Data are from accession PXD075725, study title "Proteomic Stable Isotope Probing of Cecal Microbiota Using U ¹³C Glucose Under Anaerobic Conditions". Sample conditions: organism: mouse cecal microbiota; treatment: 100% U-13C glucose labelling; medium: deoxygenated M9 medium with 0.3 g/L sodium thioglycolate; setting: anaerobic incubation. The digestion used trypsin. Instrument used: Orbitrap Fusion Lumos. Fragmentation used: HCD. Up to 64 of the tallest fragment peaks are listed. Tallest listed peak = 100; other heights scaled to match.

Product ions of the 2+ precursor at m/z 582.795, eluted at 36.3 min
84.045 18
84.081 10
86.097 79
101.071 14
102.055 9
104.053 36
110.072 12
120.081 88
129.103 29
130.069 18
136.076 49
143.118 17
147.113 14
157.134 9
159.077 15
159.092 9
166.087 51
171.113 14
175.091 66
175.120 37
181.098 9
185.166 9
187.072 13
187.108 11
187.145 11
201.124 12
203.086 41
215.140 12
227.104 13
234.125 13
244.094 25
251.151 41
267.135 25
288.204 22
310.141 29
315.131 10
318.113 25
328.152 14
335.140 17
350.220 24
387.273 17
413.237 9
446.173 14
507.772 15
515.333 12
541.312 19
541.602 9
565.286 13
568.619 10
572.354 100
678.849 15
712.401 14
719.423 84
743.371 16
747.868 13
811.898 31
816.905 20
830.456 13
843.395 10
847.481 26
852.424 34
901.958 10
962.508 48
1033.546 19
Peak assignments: y1+ 175.120; y2+ 288.204; y3+ 387.273; y4+ 515.333; y5+ 572.354; y6+ 719.423; y7+ 847.481; y8+ 962.508; y9+ 1033.546; b2+ 203.086; b3+ 318.113; b4+ 446.173; y7-NH3+ 830.456; a2+ 175.091; int. AD-CO 159.077; int. AD 187.072; int. DQ 244.094; int. ADQ 315.131; imm(Q-NH3) 84.045; imm(L/I) 86.097; imm(Q) 101.071; imm(M) 104.053; imm(F) 120.081
Interpretation: MADQFGQVLR, 99%
Molecular formula: C50H81N15O15S | Intensity explained: 53% | Backbone bonds with an ion: 9 of 9 | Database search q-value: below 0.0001 | Residues whose order the peaks leave open: none